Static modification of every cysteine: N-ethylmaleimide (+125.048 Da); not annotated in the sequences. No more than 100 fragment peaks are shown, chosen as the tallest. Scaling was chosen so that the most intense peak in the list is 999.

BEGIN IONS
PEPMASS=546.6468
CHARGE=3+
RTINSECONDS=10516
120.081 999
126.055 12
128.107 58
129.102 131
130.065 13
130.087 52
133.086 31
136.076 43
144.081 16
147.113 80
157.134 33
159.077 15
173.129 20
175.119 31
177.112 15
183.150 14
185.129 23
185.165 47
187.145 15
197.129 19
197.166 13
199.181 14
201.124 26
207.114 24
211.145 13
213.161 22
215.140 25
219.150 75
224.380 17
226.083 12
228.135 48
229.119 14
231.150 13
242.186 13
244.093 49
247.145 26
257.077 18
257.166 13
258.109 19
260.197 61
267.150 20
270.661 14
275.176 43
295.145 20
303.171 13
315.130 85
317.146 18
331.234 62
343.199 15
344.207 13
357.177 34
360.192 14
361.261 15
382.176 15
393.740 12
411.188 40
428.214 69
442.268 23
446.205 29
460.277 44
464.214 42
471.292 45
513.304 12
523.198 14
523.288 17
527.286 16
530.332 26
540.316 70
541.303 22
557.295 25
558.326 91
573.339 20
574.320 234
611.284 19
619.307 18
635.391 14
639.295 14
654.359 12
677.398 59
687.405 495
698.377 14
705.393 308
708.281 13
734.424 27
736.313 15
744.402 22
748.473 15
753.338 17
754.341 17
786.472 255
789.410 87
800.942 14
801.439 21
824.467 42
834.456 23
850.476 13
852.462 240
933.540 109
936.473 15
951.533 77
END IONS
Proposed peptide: KITGASFFVLNEALK
Confidence: confident, 99%
Modified residues: none; Elemental formula: C77H124N18O21; Calculated mass: 1636.9188 Da; Mass error: -0.2 ppm; Intensity explained: 80%; Bonds covered: 11 of 14; Species: Drosophila melanogaster; Observed mass: 1636.919 Da
Assigned peaks:
120.081: imm F
129.102: y1-18
130.087: y1-17
147.113: y1
157.134: int AL-28
159.077: int TG
185.129: int AL
185.165: int VL-28
187.145: int IT-28
197.129: int IT-18
213.161: int VL
215.140: int IT
219.150: int FV-28
226.083: int NE-18
228.135: int LN
242.186: b2
244.093: int NE
247.145: int FV
260.197: y2
267.150: int FF-28
270.661: b6-18^2+
295.145: int FF
315.130: int NEA
317.146: int TGAS
331.234: y3
343.199: int ITGA
344.207: y6^2+
357.177: int LNE
382.176: int SFF
393.740: y7^2+
428.214: int LNEA
442.268: y4-18
460.277: y4
471.292: b5
530.332: a6
540.316: b6-18
541.303: b6-17
557.295: y5-17
558.326: b6
574.320: y5
654.359: b12^2+
677.398: a7
687.405: y6
705.393: b7
786.472: y7
824.467: a8
834.456: b8-18
852.462: b8
933.540: y8
951.533: b9

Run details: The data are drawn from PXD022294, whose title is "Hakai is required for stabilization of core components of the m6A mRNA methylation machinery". The analysed material came from Drosophila melanogaster. Sample details: strain: S2R+; material: cells; genotype: control knockdown (lacZ dsRNA). Proteins were proteolysed with trypsin. Peptides were fragmented with HCD and the spectra were recorded on Q Exactive Plus.